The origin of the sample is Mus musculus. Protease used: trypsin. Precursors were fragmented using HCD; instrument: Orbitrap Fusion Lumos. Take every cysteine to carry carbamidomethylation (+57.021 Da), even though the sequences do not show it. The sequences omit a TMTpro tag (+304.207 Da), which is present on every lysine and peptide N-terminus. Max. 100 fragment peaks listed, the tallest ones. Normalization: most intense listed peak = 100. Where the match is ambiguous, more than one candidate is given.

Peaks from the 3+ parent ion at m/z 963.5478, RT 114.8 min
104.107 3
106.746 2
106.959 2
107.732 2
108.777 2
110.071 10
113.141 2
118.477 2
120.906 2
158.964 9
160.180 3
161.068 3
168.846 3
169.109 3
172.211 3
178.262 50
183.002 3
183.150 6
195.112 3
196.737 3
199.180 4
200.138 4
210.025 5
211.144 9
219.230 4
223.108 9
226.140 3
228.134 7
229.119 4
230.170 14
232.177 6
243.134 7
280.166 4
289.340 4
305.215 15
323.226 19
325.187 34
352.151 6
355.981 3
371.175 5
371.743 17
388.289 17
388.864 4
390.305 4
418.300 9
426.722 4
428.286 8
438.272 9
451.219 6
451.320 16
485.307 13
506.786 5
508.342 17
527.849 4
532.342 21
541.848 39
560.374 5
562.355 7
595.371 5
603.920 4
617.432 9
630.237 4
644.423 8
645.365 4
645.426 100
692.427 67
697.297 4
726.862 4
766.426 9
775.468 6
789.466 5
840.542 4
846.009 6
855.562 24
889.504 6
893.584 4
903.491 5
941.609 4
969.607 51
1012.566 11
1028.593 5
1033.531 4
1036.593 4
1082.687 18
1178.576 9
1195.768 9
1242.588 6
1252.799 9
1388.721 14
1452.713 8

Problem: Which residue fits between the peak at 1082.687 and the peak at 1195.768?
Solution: Delta = 113.081; match: leucine or isoleucine (L/I) (residue mass 113.084).

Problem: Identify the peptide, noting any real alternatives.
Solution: LNLPINIIGLAPLCENM[Oxidation]PSGK, probability 99%

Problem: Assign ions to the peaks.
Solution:
m/z 183.150: int. LP-CO
m/z 200.138: int. NL-CO
m/z 211.144: int. LP
m/z 228.134: int. NL
m/z 305.215: tag ion
m/z 325.187: int. NLP
m/z 371.175: int. PLC
m/z 390.305: a1
m/z 418.300: b1
m/z 438.272: int. NLPI
m/z 451.320: y1
m/z 508.342: y2
m/z 532.342: b2
m/z 595.371: y3
m/z 617.432: a3
m/z 645.426: b3
m/z 692.427: y4
m/z 726.862: y10 2+
m/z 775.468: y5-CH4SO
m/z 855.562: b5
m/z 889.504: y6-CH4SO
m/z 941.609: a6
m/z 969.607: b6
m/z 1082.687: b7
m/z 1178.576: y8-CH4SO
m/z 1195.768: b8
m/z 1242.588: y8
m/z 1252.799: b9
m/z 1388.721: y10-CH4SO
m/z 1452.713: y10

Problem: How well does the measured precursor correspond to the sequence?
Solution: Theoretical m/z = 963.5460, thus error = +1.9 ppm.

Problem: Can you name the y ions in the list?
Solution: y1, y2, y3, y4, y8 and y10.